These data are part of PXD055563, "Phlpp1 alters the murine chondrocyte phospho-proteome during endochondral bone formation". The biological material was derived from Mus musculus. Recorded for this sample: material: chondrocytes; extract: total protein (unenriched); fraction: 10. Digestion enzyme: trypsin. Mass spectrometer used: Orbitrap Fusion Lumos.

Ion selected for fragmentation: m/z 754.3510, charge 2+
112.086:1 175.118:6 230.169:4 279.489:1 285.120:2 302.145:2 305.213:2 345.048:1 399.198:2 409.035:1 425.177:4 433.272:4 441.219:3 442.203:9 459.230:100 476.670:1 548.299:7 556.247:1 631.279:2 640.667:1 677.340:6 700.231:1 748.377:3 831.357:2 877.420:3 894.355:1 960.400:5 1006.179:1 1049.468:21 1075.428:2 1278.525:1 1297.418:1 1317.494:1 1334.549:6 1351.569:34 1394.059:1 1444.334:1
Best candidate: [TMTpro]-QDEAEGDP[Oxidation]GNR (moderate)
Matched peaks:
112.086 1 imm. R-NH3
175.118 6 y1
230.169 4 ?
279.489 1 ?
285.120 2 P[Oxidation]GN internal
302.145 2 ?
305.213 2 intact tag
345.048 1 ?
399.198 2 ?
409.035 1 ?
425.177 4 ?
433.272 4 b1
441.219 3 y4-H2O
442.203 9 y4-NH3
459.230 100 y4
476.670 1 ?
548.299 7 b2
556.247 1 y5-H2O
631.279 2 y6
640.667 1 ?
677.340 6 b3
700.231 1 ?
748.377 3 b4
831.357 2 y8
877.420 3 b5
894.355 1 ?
960.400 5 y9
1006.179 1 ?
1049.468 21 b7
1075.428 2 y10
1278.525 1 ?
1297.418 1 ?
1317.494 1 ?
1334.549 6 ?
1351.569 34 ?
1394.059 1 ?
1444.334 1 ?